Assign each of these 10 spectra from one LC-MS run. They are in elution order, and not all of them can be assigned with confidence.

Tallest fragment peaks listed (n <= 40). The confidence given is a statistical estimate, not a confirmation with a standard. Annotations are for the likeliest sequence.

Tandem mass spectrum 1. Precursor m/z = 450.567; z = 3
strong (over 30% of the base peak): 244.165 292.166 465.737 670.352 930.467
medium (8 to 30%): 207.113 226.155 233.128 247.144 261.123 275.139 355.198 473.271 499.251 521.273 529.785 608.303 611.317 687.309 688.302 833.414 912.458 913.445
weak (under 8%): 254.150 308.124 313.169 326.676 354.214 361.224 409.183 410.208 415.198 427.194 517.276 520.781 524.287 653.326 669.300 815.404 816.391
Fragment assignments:
y2+	244.165
y4+	473.271
y6+	670.352
y7+	833.414
y8+	930.467
y8++	465.737
y9++	529.785
y10++	611.317
b5+	517.276
y2-H2O+	226.155
y3-H2O+	354.214
y3-NH3+	355.198
y6-NH3+	653.326
y6-H2O++	326.676
y7-H2O+	815.404
y7-NH3+	816.391
y8-H2O+	912.458
y8-NH3+	913.445
y9-H2O++	520.781
y9-NH3++	521.273
PY-CO internal	233.128
PY internal	261.123
YK internal	292.166
NT(-18.01)TQ internal	427.194
PYNT(-18.01)TQ internal	687.309
Possible identities:
1) GAYKPYNT(-18.01)TQPK: strong, 85%
2) something else: very weak, 15%
Modifications: dehydration on T8; Share of listed intensity explained: 82%; Protein match: NADH dehydrogenase [ubiquinone] 1 alpha subcomplex subunit (CTHT_0027690, G0S775); Species: Chaetomium thermophilum

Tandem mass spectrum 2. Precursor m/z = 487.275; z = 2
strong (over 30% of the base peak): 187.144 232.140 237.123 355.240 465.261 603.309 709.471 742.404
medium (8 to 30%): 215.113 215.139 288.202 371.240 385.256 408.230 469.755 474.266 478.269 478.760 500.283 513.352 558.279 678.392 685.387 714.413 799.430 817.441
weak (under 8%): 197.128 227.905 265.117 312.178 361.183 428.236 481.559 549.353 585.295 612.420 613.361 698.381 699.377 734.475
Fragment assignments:
y2+	232.140
y3+	361.183
y4+	474.266
y5+	603.309
b2+	215.139
b3+	371.240
b4+	500.283
b5+	613.361
b6+	742.404
b7+	799.430
y2-NH3+	215.113
y5-H2O+	585.295
y7-NH3++	428.236
b2-H2O+	197.128
a2+	187.144
a6+	714.413
p-H2O++	478.269
p-NH3++	478.760
Possible identities:
1) TLREIEGR: very strong, 99%
Modifications: none; Share of listed intensity explained: 53%; Protein match: ATP synthase subunit gamma (CTHT_0057740, G0SCM3); Species: Chaetomium thermophilum

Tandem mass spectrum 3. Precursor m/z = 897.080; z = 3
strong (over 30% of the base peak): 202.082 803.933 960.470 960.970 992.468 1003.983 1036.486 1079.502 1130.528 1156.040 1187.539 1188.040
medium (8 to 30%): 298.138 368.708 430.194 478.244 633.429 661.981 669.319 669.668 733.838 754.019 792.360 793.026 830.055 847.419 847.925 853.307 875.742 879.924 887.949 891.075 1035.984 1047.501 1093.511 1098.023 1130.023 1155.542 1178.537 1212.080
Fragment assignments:
y4+	478.244
y11++	669.319
y12++	733.838
y16++	992.468
y17++	1035.984
y18++	1079.502
y19++	1130.023
y20++	1187.539
b2+	202.082
b4+	430.194
y16-CH4SO++	960.470
y17-CH4SO++	1003.983
y18-CH4SO++	1047.501
y19-CH4SO++	1098.023
y20-CH4SO++	1155.542
y20-H2O++	1178.537
b3-NH3+	298.138
p-NH3+++	891.075
y16-CH4SO++ M+1	960.970
y17++ M+1	1036.486
y19++ M+1	1130.528
y20-CH4SO++ M+1	1156.040
y20++ M+1	1188.040
Possible identities:
1) SNLDTSSPEYKENERLM(+15.99)AETMAR isolated at M+1: strong, 85%
2) something else: very weak, 15%
Modifications: oxidation on M17; Share of listed intensity explained: 76%; Protein match: methylcrotonoyl-CoA carboxylase (CTHT_0013320, G0S1E6); Species: Chaetomium thermophilum

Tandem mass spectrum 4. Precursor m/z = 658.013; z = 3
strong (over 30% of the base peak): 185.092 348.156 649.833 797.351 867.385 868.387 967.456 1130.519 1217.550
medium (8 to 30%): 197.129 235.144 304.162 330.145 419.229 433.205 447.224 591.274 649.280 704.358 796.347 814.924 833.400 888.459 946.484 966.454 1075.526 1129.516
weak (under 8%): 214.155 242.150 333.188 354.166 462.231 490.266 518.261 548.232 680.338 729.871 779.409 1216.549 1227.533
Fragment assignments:
y13++	680.338
y14++	729.871
y15++	779.409
y16++	814.924
y17++	888.459
b2+	197.129
Possible identities:
1) VPFAVVGANTEVVN(+0.98)ADGRR: weak, 45%
2) VPFAVVGAN(+0.98)TEVVNADGRR: very weak, 35%
3) something else: very weak, 20%

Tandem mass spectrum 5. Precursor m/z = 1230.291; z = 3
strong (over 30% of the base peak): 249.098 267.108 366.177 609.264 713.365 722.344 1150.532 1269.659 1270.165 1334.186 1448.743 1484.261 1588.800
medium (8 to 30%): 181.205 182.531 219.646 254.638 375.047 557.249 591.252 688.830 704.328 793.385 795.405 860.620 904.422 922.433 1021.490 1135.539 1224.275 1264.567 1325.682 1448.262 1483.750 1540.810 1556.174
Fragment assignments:
y9+	1135.539
y10+	1264.567
y13+	1588.800
y23++	1269.659
y24++	1334.186
y26++	1448.262
y27++	1483.750
b2+	267.108
b3+	366.177
b5+	609.264
b6+	722.344
b7+	793.385
b8+	922.433
b9+	1021.490
b10+	1150.532
y24-NH3++	1325.682
b2-H2O+	249.098
b5-H2O+	591.252
b6-H2O+	704.328
b8-H2O+	904.422
p-NH3+++	1224.275
y23++ M+1	1270.165
y27++ M+1	1484.261
Possible identities:
1) EHVNEIAEVEPGAVQIAAELPVKESEEKQEMVR isolated at M+1: strong, 90%
Modifications: none; Share of listed intensity explained: 75%; Protein match: Altered inheritance of mitochondria protein 24, mitochondrial (CTHT_0050020, G0SBE8); Species: Chaetomium thermophilum

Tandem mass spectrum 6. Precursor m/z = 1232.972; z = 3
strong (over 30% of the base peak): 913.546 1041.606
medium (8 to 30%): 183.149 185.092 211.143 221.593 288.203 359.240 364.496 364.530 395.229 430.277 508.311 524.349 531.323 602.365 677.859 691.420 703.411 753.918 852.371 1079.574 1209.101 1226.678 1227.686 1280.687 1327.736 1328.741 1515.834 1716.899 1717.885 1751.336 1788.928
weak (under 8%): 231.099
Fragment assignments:
y2+	288.203
y3+	359.240
y4+	430.277
y5+	531.323
y6+	602.365
y7+	703.411
y9+	913.546
y10+	1041.606
y12+	1226.678
y13+	1327.736
y18+	1716.899
IP-CO internal	183.149
PS internal	185.092
IP internal	211.143
IPSP internal	395.229
PSPLL internal	508.311
y12+ M+1	1227.686
y13+ M+1	1328.741
Possible identities:
1) SIPSPLLGPSSAATPSSGTQAAGGSSTTGQQPLTATAAIR isolated at M+2: strong, 85%
2) something else: very weak, 15%
Modifications: none; Share of listed intensity explained: 67%; Protein match: Sodium/hydrogen exchanger (CTHT_0027200, G0S6X4); Species: Chaetomium thermophilum

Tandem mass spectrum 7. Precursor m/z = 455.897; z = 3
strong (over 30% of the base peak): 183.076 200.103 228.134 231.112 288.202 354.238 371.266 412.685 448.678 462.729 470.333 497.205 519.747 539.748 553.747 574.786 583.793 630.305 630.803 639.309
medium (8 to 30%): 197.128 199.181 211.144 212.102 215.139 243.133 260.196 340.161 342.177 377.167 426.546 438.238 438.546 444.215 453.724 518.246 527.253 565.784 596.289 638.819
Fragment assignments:
y2+	260.196
y4+	470.333
y8++	462.729
y9++	527.253
y10++	583.793
b2+	200.103
y8-H2O++	453.724
y9-H2O++	518.246
y10-H2O++	574.786
y11-H2O++	638.819
y11-NH3++	639.309
b2-NH3+	183.076
Possible identities:
1) AQLEAMVDPLIK, carrying a calcium ion in place of two protons (+37.947 Da) at an undetermined site: weak, 40%
2) something else: weak, 60%

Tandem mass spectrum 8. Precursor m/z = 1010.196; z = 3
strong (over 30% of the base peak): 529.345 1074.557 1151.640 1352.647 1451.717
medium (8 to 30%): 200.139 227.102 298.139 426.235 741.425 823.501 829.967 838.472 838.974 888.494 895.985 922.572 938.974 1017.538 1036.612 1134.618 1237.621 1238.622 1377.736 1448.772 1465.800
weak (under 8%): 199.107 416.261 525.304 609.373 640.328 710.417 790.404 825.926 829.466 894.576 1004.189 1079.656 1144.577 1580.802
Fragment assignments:
y4+	416.261
y5+	529.345
y7+	741.425
y8+	888.494
y9+	1017.538
y10+	1074.557
y11+	1237.621
y12+	1352.647
y13+	1451.717
y14++	790.404
y15++	825.926
y17++	938.974
b5+	609.373
b6+	710.417
b7+	823.501
b8+	922.572
b9+	1036.612
b10+	1151.640
b12+	1377.736
b13+	1448.772
b15++	838.472
b16++	895.985
b10-NH3+	1134.618
b15-H2O++	829.466
a8+	894.576
p-NH3+++	1004.189
PE-CO internal	199.107
AK internal	200.139
PE internal	227.102
PEA internal	298.139
PEAK internal	426.235
PEAKV internal	525.304
PEAKVD internal	640.328
b15-H2O++ M+1	829.967
b15++ M+1	838.974
y11+ M+1	1238.622
Possible identities:
1) RPIELTLVNDPEAKVDYGEFPDLGLAR isolated at M+1: very strong, 99%
Modifications: none; Share of listed intensity explained: 96%; Protein match: Dynamin-like GTPase MGM1, mitochondrial (MGM1, G0SGC7); Species: Chaetomium thermophilum

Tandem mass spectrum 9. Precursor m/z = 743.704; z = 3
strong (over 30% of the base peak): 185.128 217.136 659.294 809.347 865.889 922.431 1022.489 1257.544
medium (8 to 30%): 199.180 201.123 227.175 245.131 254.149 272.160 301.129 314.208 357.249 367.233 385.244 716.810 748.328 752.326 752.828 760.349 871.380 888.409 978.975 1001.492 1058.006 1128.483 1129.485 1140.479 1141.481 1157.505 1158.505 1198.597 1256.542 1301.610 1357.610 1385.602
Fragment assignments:
y10++	659.294
y11++	716.810
y12++	752.326
y13++	809.347
y14++	865.889
y15++	922.431
y16++	978.975
y17++	1022.489
y18++	1058.006
b2+	185.128
b3+	272.160
b4+	385.244
b3-H2O+	254.149
b4-H2O+	367.233
a4+	357.249
LL-CO internal	199.180
SL internal	201.123
LL internal	227.175
SLL internal	314.208
y12++ M+1	752.828
Possible identities:
1) LASLLLNADGC(+57.02)QMFESFRR isolated at M+1: very strong, 99%
Modifications: carbamidomethylation on C11; Share of listed intensity explained: 66%; Protein match: amidase (CTHT_0059210, G0SD75); Species: Chaetomium thermophilum

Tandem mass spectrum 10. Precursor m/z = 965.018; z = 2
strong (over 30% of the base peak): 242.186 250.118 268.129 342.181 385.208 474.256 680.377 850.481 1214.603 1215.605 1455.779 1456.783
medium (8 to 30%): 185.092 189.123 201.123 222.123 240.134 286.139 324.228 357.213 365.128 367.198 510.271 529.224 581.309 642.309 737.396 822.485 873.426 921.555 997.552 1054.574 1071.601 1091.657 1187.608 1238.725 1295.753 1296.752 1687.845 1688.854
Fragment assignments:
y2+	189.123
y5+	474.256
y17+	1687.845
b2+	242.186
b8+	822.485
b9+	921.555
b11+	1091.657
b12+	1238.725
b13+	1295.753
b14+	1455.779
PAA internal	240.134
PST-H2O internal	268.129
PST internal	286.139
PPF internal	342.181
FGC(+57.02) internal	365.128
PSTV internal	385.208
PPFPA internal	510.271
PPFPAA internal	581.309
b13+ M+1	1296.752
b14+ M+1	1456.783
y17+ M+1	1688.854
Possible identities:
1) LKPPFPAAVGLFGC(+57.02)PSTVA: strong, 90%
Modifications: carbamidomethylation on C14; Share of listed intensity explained: 60%; Protein match: NADH dehydrogenase [ubiquinone] flavoprotein 1, mitochondrial (CTHT_0040970, G0SA46); Species: Chaetomium thermophilum

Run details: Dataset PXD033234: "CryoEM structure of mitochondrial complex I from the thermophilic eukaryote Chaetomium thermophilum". Derived from Thermochaetoides thermophila. Purified complex I reduced with TCEP, alkylated with IAA, digested on S-Trap, C18 desalted; nanoLC on 50 cm C18 column, 45 min gradient, Orbitrap Fusion Lumos data-dependent HCD. Conditions of this sample: material: purified mitochondrial complex I. Digestion protease: trypsin. Mass spectrometer: Orbitrap Fusion Lumos. Fragmentation method: HCD.